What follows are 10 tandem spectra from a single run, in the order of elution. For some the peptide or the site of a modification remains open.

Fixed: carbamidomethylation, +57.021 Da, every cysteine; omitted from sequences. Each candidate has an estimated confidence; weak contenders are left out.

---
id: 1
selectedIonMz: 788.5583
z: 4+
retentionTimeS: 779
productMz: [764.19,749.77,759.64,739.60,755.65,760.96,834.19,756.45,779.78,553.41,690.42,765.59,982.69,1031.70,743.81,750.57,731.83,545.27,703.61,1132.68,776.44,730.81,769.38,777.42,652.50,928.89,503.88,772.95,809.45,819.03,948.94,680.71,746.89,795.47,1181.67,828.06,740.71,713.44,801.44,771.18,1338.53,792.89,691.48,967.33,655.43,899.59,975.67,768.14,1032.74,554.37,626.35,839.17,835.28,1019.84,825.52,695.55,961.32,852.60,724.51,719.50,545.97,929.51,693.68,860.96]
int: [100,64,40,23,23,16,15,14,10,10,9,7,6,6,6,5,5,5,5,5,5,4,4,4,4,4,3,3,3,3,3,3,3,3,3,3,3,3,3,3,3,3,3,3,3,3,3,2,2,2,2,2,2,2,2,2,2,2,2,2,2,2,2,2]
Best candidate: none found
Observed mass: 3150.204 Da

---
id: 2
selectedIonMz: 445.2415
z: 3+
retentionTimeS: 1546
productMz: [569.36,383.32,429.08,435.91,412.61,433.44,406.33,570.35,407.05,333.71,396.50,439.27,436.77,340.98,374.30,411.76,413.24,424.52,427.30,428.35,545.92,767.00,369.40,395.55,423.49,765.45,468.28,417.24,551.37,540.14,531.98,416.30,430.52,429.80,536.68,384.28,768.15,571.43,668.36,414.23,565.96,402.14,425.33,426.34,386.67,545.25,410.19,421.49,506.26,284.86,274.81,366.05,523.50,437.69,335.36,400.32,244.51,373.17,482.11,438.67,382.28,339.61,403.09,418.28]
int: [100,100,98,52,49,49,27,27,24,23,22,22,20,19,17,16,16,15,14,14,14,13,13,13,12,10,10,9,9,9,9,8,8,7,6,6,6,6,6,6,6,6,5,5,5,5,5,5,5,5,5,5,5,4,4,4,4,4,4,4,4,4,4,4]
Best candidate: [Formyl]-VKSPEPVTSHPK
Certainty: 0.80
Alternative assignments: none of these [0.20]
Observed mass: 1332.703 Da
Interpreted peaks: y4 (468.28); y6 (668.36); y10 2+ (540.14); b6 2+ (333.71); b8 2+ (433.44); b10 2+ (545.92); b7-H2O 2+ or y7-H2O 2+ (374.30); y7 2+ or b7 2+ (383.32); b5-H2O or y5-H2O (551.37); y5 or b5 (569.36); y7 or b7 (765.45)

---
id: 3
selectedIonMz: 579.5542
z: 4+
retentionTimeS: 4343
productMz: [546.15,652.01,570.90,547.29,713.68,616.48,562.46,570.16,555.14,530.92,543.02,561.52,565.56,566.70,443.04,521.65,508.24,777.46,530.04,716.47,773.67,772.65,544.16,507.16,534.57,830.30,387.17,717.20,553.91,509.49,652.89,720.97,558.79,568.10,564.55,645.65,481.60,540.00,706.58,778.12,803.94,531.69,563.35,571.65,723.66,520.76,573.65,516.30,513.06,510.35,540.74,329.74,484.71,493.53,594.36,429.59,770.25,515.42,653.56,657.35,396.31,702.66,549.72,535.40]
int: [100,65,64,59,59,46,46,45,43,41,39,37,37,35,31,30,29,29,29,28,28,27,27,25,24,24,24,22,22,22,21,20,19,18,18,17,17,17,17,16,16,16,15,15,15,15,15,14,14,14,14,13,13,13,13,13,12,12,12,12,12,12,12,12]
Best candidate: [Formyl]-KHHLIINEATLEDAGHYAVR
Certainty: 0.35
Alternative assignments: none of these [0.65]
Observed mass: 2314.188 Da
Interpreted peaks: y4 (508.24); y10 2+ (565.56); y11 2+ (616.48); y12 2+ (652.01); y13 2+ (716.47); b5 (657.35); b7 2+ (443.04); b9 2+ (543.02)

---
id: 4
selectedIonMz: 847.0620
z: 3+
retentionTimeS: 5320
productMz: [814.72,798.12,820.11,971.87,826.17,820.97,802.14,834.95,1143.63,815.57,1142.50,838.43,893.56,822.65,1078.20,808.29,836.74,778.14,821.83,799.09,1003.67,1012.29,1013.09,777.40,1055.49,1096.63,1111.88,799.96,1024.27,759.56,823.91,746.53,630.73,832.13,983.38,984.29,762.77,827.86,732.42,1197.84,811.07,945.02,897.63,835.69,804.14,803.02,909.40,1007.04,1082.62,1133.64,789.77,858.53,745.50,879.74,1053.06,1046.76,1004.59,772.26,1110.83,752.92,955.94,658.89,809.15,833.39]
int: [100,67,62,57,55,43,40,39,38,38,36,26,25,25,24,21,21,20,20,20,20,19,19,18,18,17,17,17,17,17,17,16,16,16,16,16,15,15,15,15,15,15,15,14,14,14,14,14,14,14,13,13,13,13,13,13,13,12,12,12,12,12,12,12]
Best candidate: [Formyl]-VKEMTERLEDEEEM[Oxidation]NAELTAK
Certainty: 0.80
Alternative assignments: none of these [0.20]
Observed mass: 2538.164 Da
Interpreted peaks: y8 (893.56); y13 2+ (762.77); y18 2+ (1078.20); y19 2+ (1142.50); b12 2+ (759.56); b13 2+ (823.91); y7 or b6 (746.53); y15 2+ or b14 2+ (897.63)

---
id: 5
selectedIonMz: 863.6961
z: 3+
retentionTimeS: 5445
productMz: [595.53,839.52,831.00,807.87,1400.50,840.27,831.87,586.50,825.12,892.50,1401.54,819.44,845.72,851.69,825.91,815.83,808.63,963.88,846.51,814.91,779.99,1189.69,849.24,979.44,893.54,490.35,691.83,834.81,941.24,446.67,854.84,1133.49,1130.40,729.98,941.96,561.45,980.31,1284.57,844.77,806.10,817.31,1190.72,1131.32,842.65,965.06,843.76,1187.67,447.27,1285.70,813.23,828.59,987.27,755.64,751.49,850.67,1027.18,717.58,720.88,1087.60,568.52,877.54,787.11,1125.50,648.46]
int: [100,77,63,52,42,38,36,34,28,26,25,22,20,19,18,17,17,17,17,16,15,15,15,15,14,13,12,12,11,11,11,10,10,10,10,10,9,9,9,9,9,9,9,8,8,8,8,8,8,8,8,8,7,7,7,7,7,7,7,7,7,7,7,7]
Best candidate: YAYFN[Deamidated]GCSS[Phospho]PTAPLSPM[Oxidation]SPPGYK
Certainty: 0.65
Alternative assignments: none of these [0.35]
Observed mass: 2588.066 Da
Interpreted peaks: y5 (561.45); y6 (648.46); y8 (892.50); y9 (979.44); y9 2+ (490.35); y11 (1189.69); y11 2+ (595.53); y14 2+ (729.98); y15 2+ (813.23); b7 (877.54); b12 (1400.50); b14 2+ (806.10); y11-H2O 2+ (586.50); y14-H2O 2+ (720.88); y16-H3PO4 2+ (807.87); y20-H2O 2+ (1087.60); b10-H3PO4 (1130.40); b12-H2O 2+ (691.83); parent-H3PO4 3+ (831.00); y8 isotope (893.54); y9 isotope (980.31); y11 isotope (1190.72); b12 isotope (1401.54)

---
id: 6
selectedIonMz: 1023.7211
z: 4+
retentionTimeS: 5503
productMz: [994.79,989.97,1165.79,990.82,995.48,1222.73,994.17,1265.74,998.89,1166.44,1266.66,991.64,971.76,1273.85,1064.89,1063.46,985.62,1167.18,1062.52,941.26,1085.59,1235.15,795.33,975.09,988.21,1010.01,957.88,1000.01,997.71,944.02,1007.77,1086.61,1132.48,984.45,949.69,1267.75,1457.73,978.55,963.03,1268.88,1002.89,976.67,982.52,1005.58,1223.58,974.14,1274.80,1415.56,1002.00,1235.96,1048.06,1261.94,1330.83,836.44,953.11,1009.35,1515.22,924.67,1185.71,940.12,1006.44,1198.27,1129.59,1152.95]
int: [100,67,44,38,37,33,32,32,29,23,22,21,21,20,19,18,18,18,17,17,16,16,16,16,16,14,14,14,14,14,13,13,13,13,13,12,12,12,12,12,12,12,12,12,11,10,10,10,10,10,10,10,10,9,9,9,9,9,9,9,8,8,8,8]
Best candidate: ATNHGVGQAILTS[Phospho]TESLCCETSSFSDKYGLGHVTEPR at M+2
Certainty: 0.40
Alternative assignments: ATNHGVGQAILT[Phospho]STESLCCETSSFSDKYGLGHVTEPR at M+2 [0.15]; ATNHGVGQAILTST[Phospho]ESLCCETSSFSDKYGLGHVTEPR at M+2 [0.15]; ATNHGVGQAILTSTES[Phospho]LCCETSSFSDKYGLGHVTEPR at M+2 [0.15]; none of these [0.15]
Observed mass: 4090.855 Da (M+2 peak)
Interpreted peaks (top candidate): y7 (795.33); y18 2+ (1005.58); y20 2+ (1165.79); y22 2+ (1265.74); b9 (836.44); b11 (1062.52); parent-H3PO4 4+ (998.89)

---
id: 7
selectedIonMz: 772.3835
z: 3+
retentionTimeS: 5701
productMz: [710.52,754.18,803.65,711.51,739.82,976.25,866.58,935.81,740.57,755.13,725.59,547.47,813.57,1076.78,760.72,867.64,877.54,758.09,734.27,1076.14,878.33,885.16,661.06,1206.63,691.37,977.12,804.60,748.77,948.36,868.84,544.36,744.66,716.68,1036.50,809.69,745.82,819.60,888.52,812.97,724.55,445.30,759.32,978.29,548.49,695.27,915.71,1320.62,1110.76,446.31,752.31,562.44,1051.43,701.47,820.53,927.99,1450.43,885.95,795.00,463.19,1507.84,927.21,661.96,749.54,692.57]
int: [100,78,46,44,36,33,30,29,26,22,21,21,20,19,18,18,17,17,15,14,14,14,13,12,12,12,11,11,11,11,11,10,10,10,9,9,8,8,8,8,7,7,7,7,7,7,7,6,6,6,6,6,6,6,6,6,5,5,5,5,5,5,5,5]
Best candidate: [Formyl]-SVFTVEGAEKEDEGVYTVTVK
Certainty: 0.85
Alternative assignments: none of these [0.15]
Elemental formula: C102H159N23O38
Calculated mass: 2314.1216 Da
Observed mass: 2314.129 Da
Interpreted peaks: y5 (547.47); y6 (710.52); y7 (809.69); y8 (866.58); y10 (1110.76); y13 2+ (748.77); y15 2+ (812.97); y16 2+ (877.54); y20 3+ (734.27); b4 (463.19); b5 (562.44); b6 (691.37); b8 (819.60); b9 (948.36); b12 (1320.62); b12 2+ (661.06); b13 2+ (725.59); b14 2+ (754.18); b15 2+ (803.65); b16 2+ (885.16); b17 2+ (935.81); b4-H2O (445.30); b5-H2O (544.36); b18-H2O 2+ (976.25); b20-H2O 2+ (1076.14); y5 isotope (548.49); y6 isotope (711.51); y8 isotope (867.64)

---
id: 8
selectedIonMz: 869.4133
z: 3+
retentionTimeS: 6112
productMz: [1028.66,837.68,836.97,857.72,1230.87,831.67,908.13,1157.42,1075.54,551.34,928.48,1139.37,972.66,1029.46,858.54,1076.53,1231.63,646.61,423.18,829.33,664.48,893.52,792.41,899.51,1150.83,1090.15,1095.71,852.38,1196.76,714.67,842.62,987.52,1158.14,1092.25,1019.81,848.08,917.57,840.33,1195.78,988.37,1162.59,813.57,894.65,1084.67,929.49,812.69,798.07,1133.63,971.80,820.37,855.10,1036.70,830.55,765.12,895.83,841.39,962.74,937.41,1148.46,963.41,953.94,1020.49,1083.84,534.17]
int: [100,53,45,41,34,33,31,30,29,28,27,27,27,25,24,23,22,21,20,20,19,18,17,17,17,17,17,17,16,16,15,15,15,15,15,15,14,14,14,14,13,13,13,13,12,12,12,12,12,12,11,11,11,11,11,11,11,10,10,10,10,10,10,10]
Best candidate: [Formyl]-RIEGGSSNVFSM[Oxidation]FEQTQIQEFK
Certainty: 0.80
Alternative assignments: none of these [0.20]
Observed mass: 2605.218 Da
Interpreted peaks: y3 (423.18); y4 (551.34); y5 (664.48); y6 (792.41); y7 (893.52); b8 (829.33); b9 (928.48); b10 (1075.54); b11 (1162.59); b15 2+ (857.72); b16 2+ (908.13); b18 2+ (1028.66); b21 2+ (1230.87); y9-NH3 (1133.63); y7 isotope (894.65); b9 isotope (929.49); b10 isotope (1076.53)

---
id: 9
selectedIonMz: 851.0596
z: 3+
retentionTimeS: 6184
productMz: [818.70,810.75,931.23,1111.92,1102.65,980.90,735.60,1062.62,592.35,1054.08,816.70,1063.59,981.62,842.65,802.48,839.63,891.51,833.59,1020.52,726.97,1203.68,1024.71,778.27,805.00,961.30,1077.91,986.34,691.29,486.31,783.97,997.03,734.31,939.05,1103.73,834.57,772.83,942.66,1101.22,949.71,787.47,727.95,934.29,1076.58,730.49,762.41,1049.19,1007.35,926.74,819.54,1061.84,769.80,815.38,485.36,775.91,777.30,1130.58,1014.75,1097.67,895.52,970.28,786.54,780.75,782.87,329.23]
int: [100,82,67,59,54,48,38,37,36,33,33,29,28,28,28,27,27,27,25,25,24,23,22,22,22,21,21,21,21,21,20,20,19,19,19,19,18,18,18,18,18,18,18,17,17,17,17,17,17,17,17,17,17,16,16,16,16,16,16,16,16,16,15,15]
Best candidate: [Formyl]-KMESDLTQLQTEVEEAVQECR
Certainty: 0.35
Alternative assignments: none of these [0.65]
Observed mass: 2550.157 Da
Interpreted peaks: y4 (592.35); y5 (691.29); y6 (762.41); y7 (891.51); y8 (1020.52); y17 2+ (1024.71); b7 (833.59); b15 2+ (895.52); b16 2+ (931.23); b17 2+ (980.90); b4-H2O (486.31)

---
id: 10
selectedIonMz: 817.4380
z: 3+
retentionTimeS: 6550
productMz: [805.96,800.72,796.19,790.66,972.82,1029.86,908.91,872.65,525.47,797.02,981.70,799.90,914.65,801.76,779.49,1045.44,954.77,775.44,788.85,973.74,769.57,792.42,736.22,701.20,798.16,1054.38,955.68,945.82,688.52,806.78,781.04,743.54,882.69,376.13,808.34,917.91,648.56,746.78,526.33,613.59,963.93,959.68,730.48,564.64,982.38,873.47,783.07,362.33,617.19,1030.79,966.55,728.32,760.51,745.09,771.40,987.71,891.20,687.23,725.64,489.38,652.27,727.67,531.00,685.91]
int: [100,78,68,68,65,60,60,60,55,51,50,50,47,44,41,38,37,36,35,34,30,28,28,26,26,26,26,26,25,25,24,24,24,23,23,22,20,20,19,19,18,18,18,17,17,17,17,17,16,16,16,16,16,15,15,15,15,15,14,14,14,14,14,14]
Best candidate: [Formyl]-AEM[Oxidation]LQALASLEAVLLQTVYNTK
Certainty: 0.90
Elemental formula: C108H180N26O36S
Calculated mass: 2449.2774 Da
Observed mass: 2449.292 Da
Interpreted peaks: y3 (362.33); y4 (525.47); y6 (725.64); y8 (966.55); y13 2+ (746.78); y17 2+ (917.91); y18 2+ (981.70); b3 (376.13); b4 (489.38); b6 (688.52); b8 (872.65); b9 (959.68); b15 2+ (799.90); b18 2+ (963.93); b19 2+ (1045.44); b18-H2O 2+ (954.77); y4 isotope (526.33); b8 isotope (873.47)

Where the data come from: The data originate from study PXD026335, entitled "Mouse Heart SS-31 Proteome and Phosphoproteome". Species sampled: Mus musculus. The study asks how aging changes the heart proteome and phosphoproteome in mice, and whether the mitochondria-targeted peptide elamipretide (SS-31) reverses these changes. Hearts from young mice, old mice, and old mice treated with elamipretide for 8 weeks were analysed by label-free shotgun proteomics. Experimental condition: material: heart; extract: phosphopeptide enrichment (Fe-IMAC); method: LTQ Orbitrap Velos, CID ion trap MS/MS. The enzyme used for digestion was trypsin. Frag. method: CID. Low-resolution MS/MS; allow 0.5 m/z on fragment masses.